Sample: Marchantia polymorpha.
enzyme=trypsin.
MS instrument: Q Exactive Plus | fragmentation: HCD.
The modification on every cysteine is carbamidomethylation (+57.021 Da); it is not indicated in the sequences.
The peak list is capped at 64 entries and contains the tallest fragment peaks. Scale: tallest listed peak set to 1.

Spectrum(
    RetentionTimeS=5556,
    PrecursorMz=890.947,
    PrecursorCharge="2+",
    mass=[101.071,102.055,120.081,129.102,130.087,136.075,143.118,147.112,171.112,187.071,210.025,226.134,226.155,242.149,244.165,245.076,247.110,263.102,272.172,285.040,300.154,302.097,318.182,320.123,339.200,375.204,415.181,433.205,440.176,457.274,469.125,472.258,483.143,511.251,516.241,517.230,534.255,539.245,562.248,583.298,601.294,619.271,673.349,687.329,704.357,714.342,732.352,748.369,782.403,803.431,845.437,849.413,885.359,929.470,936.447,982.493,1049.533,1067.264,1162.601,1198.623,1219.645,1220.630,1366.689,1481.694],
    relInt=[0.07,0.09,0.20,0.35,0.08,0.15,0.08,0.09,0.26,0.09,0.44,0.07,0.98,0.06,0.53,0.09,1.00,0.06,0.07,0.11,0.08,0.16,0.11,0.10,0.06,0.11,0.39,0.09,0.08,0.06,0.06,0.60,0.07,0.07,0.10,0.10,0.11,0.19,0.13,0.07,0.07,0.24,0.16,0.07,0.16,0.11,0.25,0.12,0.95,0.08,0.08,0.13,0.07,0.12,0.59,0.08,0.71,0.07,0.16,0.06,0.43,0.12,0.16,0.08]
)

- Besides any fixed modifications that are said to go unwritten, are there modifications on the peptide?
  The answer is no.

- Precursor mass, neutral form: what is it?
  1779.879 Da, obtained as 2 × (m/z − 1.00728).

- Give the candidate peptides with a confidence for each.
  LGEDFGIISTFEPKPM (almost certain, 99%)

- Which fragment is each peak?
  247.110 → y2
226.155 → int. PK
1049.533 → y9
472.258 → y4
936.447 → y8
1219.645 → y11
415.181 → b4
171.112 → b2
732.352 → b7
619.271 → b6
120.081 → immonium F
302.097 → int. GED
1162.601 → y10
1366.689 → y12
704.357 → a7
849.413 → y7
562.248 → b5
748.369 → y6
318.182 → int. FGI
534.255 → a5
375.204 → y3
714.342 → b7-H2O
320.123 → int. DFG
245.076 → int. ED
102.055 → immonium E
433.205 → int. DFGI
187.071 → int. GE
300.154 → b3
845.437 → b8
143.118 → a2
601.294 → y5
263.102 → int. DF